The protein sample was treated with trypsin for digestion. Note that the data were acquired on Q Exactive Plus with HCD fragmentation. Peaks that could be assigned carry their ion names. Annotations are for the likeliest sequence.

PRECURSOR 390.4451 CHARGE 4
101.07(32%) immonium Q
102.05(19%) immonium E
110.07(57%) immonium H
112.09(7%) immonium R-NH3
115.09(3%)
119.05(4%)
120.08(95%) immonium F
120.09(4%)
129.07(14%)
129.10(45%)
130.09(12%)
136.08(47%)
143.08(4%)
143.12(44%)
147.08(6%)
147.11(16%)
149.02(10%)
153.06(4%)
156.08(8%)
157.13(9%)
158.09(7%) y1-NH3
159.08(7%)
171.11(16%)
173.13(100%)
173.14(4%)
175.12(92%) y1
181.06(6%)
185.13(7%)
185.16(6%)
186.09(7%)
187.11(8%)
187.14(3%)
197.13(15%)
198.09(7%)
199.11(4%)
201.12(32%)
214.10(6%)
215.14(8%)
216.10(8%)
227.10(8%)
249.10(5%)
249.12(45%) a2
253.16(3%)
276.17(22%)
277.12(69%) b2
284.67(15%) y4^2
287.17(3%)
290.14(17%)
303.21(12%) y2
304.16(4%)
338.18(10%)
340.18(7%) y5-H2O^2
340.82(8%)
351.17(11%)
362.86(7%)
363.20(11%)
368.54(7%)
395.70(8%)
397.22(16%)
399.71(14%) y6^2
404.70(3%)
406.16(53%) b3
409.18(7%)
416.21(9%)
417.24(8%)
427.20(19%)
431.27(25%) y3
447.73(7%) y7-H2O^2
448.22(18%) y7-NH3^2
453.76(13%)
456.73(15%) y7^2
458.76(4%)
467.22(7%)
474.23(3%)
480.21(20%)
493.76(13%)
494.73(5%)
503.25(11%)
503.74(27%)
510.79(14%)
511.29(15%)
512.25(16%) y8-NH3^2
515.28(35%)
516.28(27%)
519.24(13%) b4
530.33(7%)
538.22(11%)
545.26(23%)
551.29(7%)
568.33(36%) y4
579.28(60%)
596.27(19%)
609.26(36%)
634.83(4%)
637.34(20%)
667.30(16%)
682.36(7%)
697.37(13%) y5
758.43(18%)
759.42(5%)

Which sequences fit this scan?
FEELQNTEHQKR
ID confidence: 0.99

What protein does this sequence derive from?
Energy-dependent translational throttle protein EttA (ettA, Q9KU31), residues 294 to 305.

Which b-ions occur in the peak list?
b2, b3 and b4.

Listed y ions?
y1, y2, y3, y4, y5, y6 and y7.